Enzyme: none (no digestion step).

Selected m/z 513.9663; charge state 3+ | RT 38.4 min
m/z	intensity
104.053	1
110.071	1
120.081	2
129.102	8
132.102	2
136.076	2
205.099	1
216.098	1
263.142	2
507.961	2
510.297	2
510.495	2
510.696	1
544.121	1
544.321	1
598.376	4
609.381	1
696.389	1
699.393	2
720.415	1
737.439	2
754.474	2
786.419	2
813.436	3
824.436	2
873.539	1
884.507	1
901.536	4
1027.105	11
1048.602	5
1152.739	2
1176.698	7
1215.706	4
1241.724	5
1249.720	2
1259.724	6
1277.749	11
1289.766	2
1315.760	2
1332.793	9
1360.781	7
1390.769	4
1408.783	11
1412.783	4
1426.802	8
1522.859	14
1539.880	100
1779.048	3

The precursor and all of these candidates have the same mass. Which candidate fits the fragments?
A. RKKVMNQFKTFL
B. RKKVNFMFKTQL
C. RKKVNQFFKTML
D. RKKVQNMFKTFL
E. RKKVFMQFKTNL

C.

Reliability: confident
Peaks accounted for: 132.102 y1 | 263.142 y2 | 786.419 y6 | 754.474 b6 | 901.536 b7 | 1048.602 b8 | 1176.698 b9 | 1277.749 b10 | 1408.783 b11 | 609.381 b5-NH3 | 737.439 b6-NH3 | 884.507 b7-NH3 | 1259.724 b10-H2O | 1390.769 b11-H2O | 696.389 b11-NH3 2+ | 873.539 a7 | 507.961 precursor-H2O 3+ | 1539.880 precursor | 104.053 M immonium | 120.081 F immonium